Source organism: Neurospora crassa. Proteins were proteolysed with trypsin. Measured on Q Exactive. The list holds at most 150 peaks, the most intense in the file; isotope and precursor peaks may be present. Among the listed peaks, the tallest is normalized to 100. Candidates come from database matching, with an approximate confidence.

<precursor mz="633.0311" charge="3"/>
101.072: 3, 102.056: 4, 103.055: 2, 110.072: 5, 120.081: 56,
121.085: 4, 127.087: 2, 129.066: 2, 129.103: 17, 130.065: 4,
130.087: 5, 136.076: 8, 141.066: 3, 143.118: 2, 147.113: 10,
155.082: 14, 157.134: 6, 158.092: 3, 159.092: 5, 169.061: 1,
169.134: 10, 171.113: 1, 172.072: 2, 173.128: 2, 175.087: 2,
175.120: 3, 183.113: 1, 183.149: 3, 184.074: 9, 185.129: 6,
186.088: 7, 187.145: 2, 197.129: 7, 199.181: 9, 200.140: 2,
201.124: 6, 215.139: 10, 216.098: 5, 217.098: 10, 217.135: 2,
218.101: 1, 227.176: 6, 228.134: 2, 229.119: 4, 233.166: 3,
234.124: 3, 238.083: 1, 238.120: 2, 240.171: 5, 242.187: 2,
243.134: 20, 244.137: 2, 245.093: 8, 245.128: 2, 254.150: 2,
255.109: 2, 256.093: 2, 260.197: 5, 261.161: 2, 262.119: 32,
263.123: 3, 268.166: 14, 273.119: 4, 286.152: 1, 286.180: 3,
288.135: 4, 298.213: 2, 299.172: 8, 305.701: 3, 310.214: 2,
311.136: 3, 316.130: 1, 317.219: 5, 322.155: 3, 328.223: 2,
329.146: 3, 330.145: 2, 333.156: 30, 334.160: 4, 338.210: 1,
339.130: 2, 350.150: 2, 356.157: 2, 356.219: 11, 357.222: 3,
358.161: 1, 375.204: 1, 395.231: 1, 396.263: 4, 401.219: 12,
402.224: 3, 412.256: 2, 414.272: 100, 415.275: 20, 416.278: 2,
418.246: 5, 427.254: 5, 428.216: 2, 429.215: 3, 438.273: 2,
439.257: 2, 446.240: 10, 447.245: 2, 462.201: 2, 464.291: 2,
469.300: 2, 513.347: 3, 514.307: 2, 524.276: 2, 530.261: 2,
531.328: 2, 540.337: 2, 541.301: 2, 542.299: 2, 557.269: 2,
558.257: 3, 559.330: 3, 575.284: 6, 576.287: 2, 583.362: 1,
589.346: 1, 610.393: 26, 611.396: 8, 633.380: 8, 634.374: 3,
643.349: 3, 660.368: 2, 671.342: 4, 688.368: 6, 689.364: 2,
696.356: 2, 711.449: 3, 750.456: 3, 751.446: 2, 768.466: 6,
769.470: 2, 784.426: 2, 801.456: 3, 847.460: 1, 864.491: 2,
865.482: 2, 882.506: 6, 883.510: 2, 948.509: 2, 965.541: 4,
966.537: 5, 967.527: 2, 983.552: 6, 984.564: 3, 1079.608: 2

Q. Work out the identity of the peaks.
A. y1 = 147.113 | y2 = 260.197 | y3 = 317.219 | y4 = 414.272 | y6 = 610.393 | y6^2+ = 305.701 | y7 = 711.449 | y8 = 768.466 | y9 = 882.506 | y10 = 983.552 | b2 = 262.119 | b3 = 333.156 | b4 = 446.240 | b5 = 559.330 | b6 = 688.368 | b7 = 801.456 | y1-H2O = 129.103 | y1-NH3 = 130.087 | y2-H2O = 242.187 | y4-H2O = 396.263 | y8-H2O = 750.456 | y9-H2O = 864.491 | y9-NH3 = 865.482 | y10-H2O = 965.541 | y10-NH3 = 966.537 | y11-NH3 = 1079.608 | b2-NH3 = 245.093 | b3-NH3 = 316.130 | b4-NH3 = 429.215 | b5-NH3 = 542.299 | b6-NH3 = 671.342 | b7-NH3 = 784.426 | a2 = 234.124 | a4 = 418.246 | a5 = 531.328 | a6 = 660.368 | int(PG-CO) = 127.087 | int(GI-CO) = 143.118 | int(PG) = 155.082 | int(AI-CO) = 157.134 | int(NA-CO) = 158.092 | int(PV-CO) = 169.134 | int(GI) = 171.113 | int(NG) = 172.072 | int(AI) = 185.129 | int(NA) = 186.088 | int(IT-CO) = 187.145 | int(PV) = 197.129 | int(II-CO) = 199.181 | int(IT) = 215.139 | int(TN) = 216.098 | int(II) = 227.176 | int(IE) = 243.134 | int(VPG) = 254.150 | int(TNG-H2O) = 255.109 | int(PGI) = 268.166 | int(TNG) = 273.119 | int(AII) = 298.213 | int(NAI) = 299.172 | int(LIT-H2O) = 310.214 | int(LIT) = 328.223 | int(IIE-H2O) = 338.210 | int(IIE) = 356.219 | int(TPVP) = 395.231 | int(NAII) = 412.256 | int(AIIE) = 427.254 | int(PVPGI) = 464.291 | int(IIEL) = 469.300 | immonium E = 102.056 | immonium F = 120.081 | immonium F isotope = 121.085 | int(IE) isotope = 244.137 | b2 isotope = 263.123 | b3 isotope = 334.160 | int(IIE) isotope = 357.222 | y4 isotope = 415.275 | y4 2nd isotope = 416.278 | b4 isotope = 447.245 | y6 isotope = 611.396 | y8 isotope = 769.470 | y9 isotope = 883.510 | y10 isotope = 984.564

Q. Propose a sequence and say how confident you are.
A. FNAIIELITNGTPVPGIK
Chance of being right: 99%

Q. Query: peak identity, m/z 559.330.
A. At m/z 559.330 the ion is b5, which denotes the first 5 residues (FNAII), charge 1+.

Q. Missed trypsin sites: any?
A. The peptide contains none.

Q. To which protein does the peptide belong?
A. Uncharacterized protein (NCU01766, V5INI4), residues 165 to 182.